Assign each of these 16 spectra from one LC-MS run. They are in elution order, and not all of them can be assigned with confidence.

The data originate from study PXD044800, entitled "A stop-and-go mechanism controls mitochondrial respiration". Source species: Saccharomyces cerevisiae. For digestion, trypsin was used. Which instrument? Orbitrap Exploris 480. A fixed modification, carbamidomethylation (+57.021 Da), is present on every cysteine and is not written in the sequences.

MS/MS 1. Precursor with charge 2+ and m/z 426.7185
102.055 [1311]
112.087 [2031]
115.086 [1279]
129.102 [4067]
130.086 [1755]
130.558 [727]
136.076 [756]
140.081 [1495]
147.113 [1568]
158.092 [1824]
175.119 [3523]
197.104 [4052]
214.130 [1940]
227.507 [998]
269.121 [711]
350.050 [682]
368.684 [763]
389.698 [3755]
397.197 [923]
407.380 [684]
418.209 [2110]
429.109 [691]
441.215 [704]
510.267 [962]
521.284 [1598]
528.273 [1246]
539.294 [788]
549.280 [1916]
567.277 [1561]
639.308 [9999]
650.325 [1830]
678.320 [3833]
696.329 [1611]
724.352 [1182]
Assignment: RGTNNYK (confidence 0.55)
Peak identities:
ion	m/z
y1	147.113
y5	639.308
y6	696.329
b2	214.130
y1-H2O	129.102
y1-NH3	130.086
y6-H2O	678.320
b2-NH3	197.104
p-NH3(2+)	418.209
Imm-R-NH3	112.087
Imm-Y	136.076

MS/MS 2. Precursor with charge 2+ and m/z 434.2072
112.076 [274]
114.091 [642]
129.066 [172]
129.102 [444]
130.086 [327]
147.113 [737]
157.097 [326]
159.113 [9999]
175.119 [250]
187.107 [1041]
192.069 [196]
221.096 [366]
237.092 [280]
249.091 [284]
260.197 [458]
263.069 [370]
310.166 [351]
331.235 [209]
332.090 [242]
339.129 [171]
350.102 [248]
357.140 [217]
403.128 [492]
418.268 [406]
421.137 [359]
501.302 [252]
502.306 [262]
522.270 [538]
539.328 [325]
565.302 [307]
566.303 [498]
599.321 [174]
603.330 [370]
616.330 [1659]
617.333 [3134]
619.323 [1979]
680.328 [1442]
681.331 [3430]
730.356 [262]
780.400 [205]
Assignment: M(+15.99)TPAM(+31.99)IR (confidence 0.40)
Peak identities:
ion	m/z
y1	175.119
y4	522.270
y5	619.323
y5(2+)	310.166
b2	249.091
a2	221.096

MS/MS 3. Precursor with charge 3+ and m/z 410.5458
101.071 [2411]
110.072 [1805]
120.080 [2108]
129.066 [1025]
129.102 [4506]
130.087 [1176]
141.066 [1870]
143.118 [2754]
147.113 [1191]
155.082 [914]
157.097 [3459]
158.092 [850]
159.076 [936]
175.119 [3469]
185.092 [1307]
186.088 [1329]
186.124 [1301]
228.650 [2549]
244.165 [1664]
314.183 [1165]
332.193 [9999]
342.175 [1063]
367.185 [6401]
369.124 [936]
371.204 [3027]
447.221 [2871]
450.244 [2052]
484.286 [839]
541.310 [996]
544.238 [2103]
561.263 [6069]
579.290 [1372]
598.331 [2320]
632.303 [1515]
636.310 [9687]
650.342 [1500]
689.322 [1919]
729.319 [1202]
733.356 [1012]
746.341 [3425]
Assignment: GKGGALGGAND(+14.02)E(+14.02)R (confidence 0.70); else GKGGALGGANDE(+14.02)R(+14.02) (confidence 0.20)
Too few site-determining ions to place the modification firmly.
Source protein: Mitochondrial inner membrane m-AAA protease component YTA10 (AFG3, P39925)
Residues: 397-409
Taxon: Saccharomyces cerevisiae
Peak identities, assuming the first:
ion	m/z
y1	175.119
y3	447.221
y4	561.263
y5	632.303
y6	689.322
y7	746.341
b2	186.124
b5	371.204
b6	484.286
b7	541.310
b8	598.331
y1-NH3	158.092
y4-NH3	544.238
y7-NH3	729.319
internal-GGA	186.088
internal-KGGA	314.183

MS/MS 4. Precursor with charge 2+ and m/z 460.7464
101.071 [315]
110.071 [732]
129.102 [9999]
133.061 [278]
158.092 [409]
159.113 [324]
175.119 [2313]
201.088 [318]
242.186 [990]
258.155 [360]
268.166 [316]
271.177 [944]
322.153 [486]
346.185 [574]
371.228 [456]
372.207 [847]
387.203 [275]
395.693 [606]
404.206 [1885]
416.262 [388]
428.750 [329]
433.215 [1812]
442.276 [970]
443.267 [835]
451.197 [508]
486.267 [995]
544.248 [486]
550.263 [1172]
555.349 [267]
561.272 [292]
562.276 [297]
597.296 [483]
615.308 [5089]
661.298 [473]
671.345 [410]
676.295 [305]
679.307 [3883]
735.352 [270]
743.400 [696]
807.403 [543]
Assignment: LKEVEM(+15.99)R (confidence 0.99)
Error: -1.6 ppm
Bond coverage: 6 of 6
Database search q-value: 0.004
Source protein: ATP synthase subunit gamma, mitochondrial (ATP3, P38077)
Residues: 36-42
Taxon: Saccharomyces cerevisiae
Order taken from the database: none
Peak identities:
ion	m/z
y1	175.119
y2	322.153
y3	451.197
y4	550.263
y5	679.307
y6	807.403
y6(2+)	404.206
b2	242.186
b3	371.228
y1-NH3	158.092
y2-CH4SO	258.155
y4-CH4SO	486.267
y5-CH4SO	615.308
y5-H2O	661.298
y6-CH4SO	743.400
y6-CH4SO(2+)	372.207
y6-NH3(2+)	395.693
p-CH4SO(2+)	428.750

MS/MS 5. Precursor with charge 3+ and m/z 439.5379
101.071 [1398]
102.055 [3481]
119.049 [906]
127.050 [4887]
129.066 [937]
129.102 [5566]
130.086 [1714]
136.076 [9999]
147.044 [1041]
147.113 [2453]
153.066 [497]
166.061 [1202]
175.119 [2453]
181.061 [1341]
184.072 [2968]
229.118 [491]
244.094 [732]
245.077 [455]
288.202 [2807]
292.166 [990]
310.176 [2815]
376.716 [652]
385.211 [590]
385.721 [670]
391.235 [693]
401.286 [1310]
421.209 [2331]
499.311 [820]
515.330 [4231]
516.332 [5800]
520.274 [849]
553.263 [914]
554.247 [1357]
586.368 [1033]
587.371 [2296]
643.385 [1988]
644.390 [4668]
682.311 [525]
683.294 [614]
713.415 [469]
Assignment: YKVENEDQ(+0.98)YK (confidence 0.60); else YKVEN(+0.98)EDQYK (confidence 0.35)
Too few site-determining ions to place the modification firmly.
Source protein: Cytochrome c oxidase subunit 6, mitochondrial (COX6, P00427)
Residues: 113-122
Taxon: Saccharomyces cerevisiae
Peak identities, assuming the first:
ion	m/z
y1	147.113
y2	310.176
y4	554.247
y5	683.294
b2	292.166
b3	391.235
b4	520.274
y1-H2O	129.102
y1-NH3	130.086
y3-H2O	421.209
Imm-E	102.055
Imm-Y	136.076

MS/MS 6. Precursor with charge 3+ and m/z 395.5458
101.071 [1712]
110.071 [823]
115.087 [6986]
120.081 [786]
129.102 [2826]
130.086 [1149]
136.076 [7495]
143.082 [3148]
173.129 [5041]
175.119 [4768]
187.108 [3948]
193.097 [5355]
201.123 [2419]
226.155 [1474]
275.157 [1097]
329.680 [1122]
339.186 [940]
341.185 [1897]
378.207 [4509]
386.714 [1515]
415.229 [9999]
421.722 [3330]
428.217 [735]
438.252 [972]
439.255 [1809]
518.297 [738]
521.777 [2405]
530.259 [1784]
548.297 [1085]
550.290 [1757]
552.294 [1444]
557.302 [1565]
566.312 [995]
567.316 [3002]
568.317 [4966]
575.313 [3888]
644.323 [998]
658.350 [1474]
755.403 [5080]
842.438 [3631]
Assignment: AASLSPKDPE(+14.02)R (confidence 0.85)
Error: -3.5 ppm
Bond coverage: 8 of 10
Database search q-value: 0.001
Source protein: External NADH-ubiquinone oxidoreductase 1, mitochondrial (NDE1, P40215)
Residues: 261-271
Taxon: Saccharomyces cerevisiae
Order taken from the database: S3-L4, P9-E10
Peak identities:
ion	m/z
y1	175.119
y3	415.229
y4	530.259
y5	658.350
y5(2+)	329.680
y6	755.403
y6(2+)	378.207
y7	842.438
y7(2+)	421.722
y9(2+)	521.777
y10(2+)	557.302
b2	143.082
y10-H2O(2+)	548.297
a2	115.087
internal-SL-CO	173.129
internal-SL	201.123
internal-PK	226.155
internal-PKD	341.185
internal-SPKD	428.217

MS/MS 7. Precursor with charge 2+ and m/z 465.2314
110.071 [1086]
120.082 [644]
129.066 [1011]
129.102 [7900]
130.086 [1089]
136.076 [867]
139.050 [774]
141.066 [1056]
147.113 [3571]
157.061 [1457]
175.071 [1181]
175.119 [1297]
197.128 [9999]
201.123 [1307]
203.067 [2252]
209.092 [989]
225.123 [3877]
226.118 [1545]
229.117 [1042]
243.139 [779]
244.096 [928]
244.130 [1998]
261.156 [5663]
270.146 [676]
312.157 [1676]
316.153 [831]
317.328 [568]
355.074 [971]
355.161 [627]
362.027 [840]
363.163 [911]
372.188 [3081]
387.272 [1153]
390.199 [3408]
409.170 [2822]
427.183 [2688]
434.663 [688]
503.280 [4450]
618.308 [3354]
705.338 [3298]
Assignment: (-18.01)-ELSDLENK (confidence 0.75)
Peak identities:
ion	m/z
y1	147.113
y2	261.156
y3	390.199
y4	503.280
y5	618.308
y6	705.338
b2	225.123
b3	312.157
b4	427.183
y1-H2O	129.102
y1-NH3	130.086
y2-NH3	244.130
y3-H2O	372.188
y4-H2O(2+)	243.139
b4-H2O	409.170
a2	197.128
internal-SD-CO	175.071
internal-LS	201.123
internal-SD	203.067
internal-DL	229.117

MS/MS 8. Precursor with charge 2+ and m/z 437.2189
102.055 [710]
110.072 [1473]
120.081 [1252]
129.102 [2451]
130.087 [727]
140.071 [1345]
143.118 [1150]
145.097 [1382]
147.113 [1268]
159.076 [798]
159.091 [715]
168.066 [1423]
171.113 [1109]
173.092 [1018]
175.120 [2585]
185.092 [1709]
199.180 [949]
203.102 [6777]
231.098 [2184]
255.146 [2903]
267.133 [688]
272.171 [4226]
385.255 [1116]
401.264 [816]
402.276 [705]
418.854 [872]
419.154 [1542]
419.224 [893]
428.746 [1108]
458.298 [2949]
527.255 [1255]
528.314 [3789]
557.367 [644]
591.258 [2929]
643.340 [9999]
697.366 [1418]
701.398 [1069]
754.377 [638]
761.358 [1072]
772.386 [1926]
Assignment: TEDE(+14.02)LPR (confidence 0.90)
Error: -0.8 ppm
Bond coverage: 6 of 6
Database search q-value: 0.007
Source protein: Small ribosomal subunit protein uS9m (MRPS9, P38120)
Residues: 29-35
Taxon: Saccharomyces cerevisiae
Order taken from the database: none
Peak identities:
ion	m/z
y1	175.120
y2	272.171
y3	385.255
y4	528.314
y5	643.340
y6	772.386
b2	231.098
y2-NH3	255.146
y6-H2O	754.377
a2	203.102
Imm-E	102.055

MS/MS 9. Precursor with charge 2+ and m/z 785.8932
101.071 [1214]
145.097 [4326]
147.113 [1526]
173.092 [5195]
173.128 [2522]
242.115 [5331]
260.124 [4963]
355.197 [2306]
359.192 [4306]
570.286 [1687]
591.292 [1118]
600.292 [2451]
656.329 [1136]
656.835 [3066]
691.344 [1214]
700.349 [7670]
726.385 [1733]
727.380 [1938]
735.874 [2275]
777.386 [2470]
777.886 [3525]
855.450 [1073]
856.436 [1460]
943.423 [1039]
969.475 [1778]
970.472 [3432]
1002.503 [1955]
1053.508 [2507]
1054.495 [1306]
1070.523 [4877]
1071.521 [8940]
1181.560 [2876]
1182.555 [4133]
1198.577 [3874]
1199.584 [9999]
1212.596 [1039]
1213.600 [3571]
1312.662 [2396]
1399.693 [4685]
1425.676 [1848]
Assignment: TASIQTNERPNPDK (confidence 0.99)
Error: -1.8 ppm
Bond coverage: 9 of 13
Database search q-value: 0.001
Source protein: Probable 2-methylcitrate dehydratase (PDH1, Q12428)
Residues: 26-39
Taxon: Saccharomyces cerevisiae
Order taken from the database: T1-A2, N7-E8, P10-N11, P12-D13
Peak identities:
ion	m/z
y1	147.113
y3	359.192
y5	570.286
y6	726.385
y8	969.475
y9	1070.523
y10	1198.577
y11(2+)	656.329
b2	173.092
b3	260.124
b11	1212.596
y10-NH3	1181.560
y12-NH3(2+)	691.344
b3-H2O	242.115
b4-H2O	355.197
a2	145.097
p-NH3(2+)	777.386
Imm-Q	101.071
p-NH3(2+) 13C	777.886
y10-NH3 13C	1182.555

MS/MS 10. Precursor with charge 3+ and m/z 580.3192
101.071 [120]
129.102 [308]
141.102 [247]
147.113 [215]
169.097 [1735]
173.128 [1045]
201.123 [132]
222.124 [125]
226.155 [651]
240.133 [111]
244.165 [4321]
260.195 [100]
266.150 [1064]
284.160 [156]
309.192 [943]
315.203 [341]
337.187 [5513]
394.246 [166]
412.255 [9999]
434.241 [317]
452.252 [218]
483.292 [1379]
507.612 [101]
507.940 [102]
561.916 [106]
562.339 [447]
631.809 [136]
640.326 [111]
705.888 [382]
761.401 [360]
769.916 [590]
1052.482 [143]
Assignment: SIQTNERPNPDKVLK (confidence 0.85)
Error: -0.9 ppm
Bond coverage: 4 of 14
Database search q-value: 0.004
Source protein: Probable 2-methylcitrate dehydratase (PDH1, Q12428)
Residues: 28-42
Taxon: Saccharomyces cerevisiae
Order taken from the database: S1-I2, T4-V13
Peak identities:
ion	m/z
y1	147.113
y2	260.195
y12(2+)	705.888
y13(2+)	769.916
b2	201.123
y1-H2O	129.102
y13-NH3(2+)	761.401
a2	173.128
Imm-Q	101.071

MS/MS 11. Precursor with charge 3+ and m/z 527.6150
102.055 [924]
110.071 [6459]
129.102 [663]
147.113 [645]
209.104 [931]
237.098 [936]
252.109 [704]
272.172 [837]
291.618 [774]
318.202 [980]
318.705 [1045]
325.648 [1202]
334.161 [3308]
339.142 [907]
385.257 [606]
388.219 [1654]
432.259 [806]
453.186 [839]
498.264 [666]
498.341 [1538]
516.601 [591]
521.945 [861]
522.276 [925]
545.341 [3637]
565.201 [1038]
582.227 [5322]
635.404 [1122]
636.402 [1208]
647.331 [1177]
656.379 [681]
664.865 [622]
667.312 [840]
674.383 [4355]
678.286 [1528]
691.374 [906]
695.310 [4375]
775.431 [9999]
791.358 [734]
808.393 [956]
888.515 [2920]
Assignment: no reliable match

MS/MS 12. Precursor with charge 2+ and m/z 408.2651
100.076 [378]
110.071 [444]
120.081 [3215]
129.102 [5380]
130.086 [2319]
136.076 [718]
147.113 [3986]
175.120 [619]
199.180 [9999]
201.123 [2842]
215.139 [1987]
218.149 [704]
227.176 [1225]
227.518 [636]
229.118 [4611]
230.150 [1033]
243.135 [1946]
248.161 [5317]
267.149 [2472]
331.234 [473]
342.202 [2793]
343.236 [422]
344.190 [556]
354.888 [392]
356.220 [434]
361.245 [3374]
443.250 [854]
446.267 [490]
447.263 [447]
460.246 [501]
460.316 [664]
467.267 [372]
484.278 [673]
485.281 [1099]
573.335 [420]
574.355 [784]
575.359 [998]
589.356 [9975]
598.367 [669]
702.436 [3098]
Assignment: unknown

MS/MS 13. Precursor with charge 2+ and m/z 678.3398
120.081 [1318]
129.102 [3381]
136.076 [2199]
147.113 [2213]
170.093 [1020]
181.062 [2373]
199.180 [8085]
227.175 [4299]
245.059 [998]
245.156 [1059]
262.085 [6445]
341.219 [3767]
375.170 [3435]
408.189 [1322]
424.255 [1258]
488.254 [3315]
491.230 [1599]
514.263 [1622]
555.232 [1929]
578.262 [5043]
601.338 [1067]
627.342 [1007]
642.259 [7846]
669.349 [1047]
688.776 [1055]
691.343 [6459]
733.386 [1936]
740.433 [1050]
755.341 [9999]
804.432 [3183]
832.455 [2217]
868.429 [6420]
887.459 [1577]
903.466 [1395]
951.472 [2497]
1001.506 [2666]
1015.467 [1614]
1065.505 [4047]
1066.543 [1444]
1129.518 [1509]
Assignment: LLNM(+15.99)ILSM(+31.99)MNK (confidence 0.60); else LLNM(+15.99)ILSMM(+31.99)NK (confidence 0.30)
Too few site-determining ions to place the modification firmly.
Source protein: Small ribosomal subunit protein uS3m (VAR1, P02381)
Residues: 5-15
Taxon: Saccharomyces cerevisiae
Peak identities, assuming the first:
ion	m/z
y1	147.113
y4	555.232
y5	642.259
y6	755.341
y7	868.429
y8	1015.467
b2	227.175
b3	341.219
b4	488.254
b5	601.338
y1-H2O	129.102
y3-NH3	375.170
y9-CH4SO	1065.505
b4-CH4SO	424.255
a2	199.180
internal-NM(+15.99)	262.085

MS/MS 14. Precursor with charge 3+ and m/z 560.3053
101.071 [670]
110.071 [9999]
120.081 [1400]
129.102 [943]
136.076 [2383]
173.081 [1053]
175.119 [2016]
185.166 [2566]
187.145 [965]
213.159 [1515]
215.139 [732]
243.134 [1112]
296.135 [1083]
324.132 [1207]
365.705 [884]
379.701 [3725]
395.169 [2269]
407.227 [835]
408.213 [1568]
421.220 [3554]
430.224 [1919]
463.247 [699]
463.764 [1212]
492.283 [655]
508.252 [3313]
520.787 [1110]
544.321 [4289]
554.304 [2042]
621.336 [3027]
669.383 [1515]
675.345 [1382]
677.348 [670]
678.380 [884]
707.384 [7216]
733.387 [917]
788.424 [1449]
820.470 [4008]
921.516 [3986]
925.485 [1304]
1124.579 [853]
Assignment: (+27.99)-TGHALLHTLYGQALR (confidence 0.65); else T(+27.99)GHALLHTLYGQALR (confidence 0.10)
Too few site-determining ions to place the modification firmly.
Peak identities, assuming the first:
ion	m/z
y1	175.119
y5	544.321
y6	707.384
y7	820.470
y8	921.516
b3	324.132
b4	395.169
b5	508.252
b6	621.336
b7(2+)	379.701
b8(2+)	430.224
y9-H2O(2+)	520.787
y12-H2O(2+)	669.383
b8-H2O(2+)	421.220
a3	296.135
p-H2O(3+)	554.304
internal-TL-CO	187.145
internal-TL	215.139
Imm-Q	101.071
Imm-H	110.071
Imm-Y	136.076

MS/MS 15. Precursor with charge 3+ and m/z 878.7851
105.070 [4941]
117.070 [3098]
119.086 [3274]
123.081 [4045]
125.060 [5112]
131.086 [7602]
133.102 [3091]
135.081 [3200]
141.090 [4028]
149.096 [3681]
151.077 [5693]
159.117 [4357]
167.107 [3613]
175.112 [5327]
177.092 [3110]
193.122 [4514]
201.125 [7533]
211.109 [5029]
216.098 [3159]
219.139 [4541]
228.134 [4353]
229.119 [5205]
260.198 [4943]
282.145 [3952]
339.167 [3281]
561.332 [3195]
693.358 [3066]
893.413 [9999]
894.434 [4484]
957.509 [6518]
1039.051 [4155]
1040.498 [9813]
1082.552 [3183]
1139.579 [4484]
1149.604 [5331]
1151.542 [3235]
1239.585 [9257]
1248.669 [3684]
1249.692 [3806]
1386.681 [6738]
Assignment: (+27.99)-LSQNSYGAVTVTHVDTSTAVLSDLK (confidence 0.35)
Peak identities:
ion	m/z
y2	260.198
y11	1149.604
y12	1248.669
y13(2+)	693.358
y19(2+)	957.509
y20(2+)	1039.051
y21(2+)	1082.552
y22(2+)	1139.579
b2	229.119
b13	1386.681
b2-H2O	211.109
b3-H2O	339.167
a2	201.125
internal-GAV	228.134

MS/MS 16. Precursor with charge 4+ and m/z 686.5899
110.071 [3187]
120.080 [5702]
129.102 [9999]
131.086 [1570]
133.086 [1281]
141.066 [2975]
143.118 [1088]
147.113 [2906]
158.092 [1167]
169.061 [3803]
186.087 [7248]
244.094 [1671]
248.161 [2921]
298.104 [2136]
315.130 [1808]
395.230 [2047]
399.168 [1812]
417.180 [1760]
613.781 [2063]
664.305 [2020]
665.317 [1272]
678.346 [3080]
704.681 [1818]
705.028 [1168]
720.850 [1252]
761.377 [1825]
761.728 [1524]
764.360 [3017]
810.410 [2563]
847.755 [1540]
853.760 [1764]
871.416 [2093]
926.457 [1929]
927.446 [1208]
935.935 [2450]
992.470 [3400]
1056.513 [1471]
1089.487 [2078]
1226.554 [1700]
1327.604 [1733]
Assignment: ANEFGIKLEDVSITHM(+31.99)TFGPEFTK (confidence 0.90)
Error: +3.4 ppm
Bond coverage: 17 of 23
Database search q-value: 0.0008
Source protein: Prohibitin-1 (PHB1, P40961)
Residues: 160-183
Taxon: Saccharomyces cerevisiae
Order taken from the database: A1-N2, G5-I6, D10-V11, T17-F18, G19-E21
Peak identities:
ion	m/z
y1	147.113
y2	248.161
y3	395.230
y6	678.346
y8	926.457
y9	1089.487
y10	1226.554
y10(2+)	613.781
y11	1327.604
y11(2+)	664.305
y12(2+)	720.850
y13(2+)	764.360
y15(2+)	871.416
y16(2+)	935.935
y17(2+)	992.470
y18(2+)	1056.513
y18(3+)	704.681
y20(3+)	761.377
y21(3+)	810.410
b2	186.087
b3	315.130
y1-H2O	129.102
b2-NH3	169.061
b3-NH3	298.104
a2	158.092
internal-NE	244.094
Imm-H	110.071
Imm-F	120.080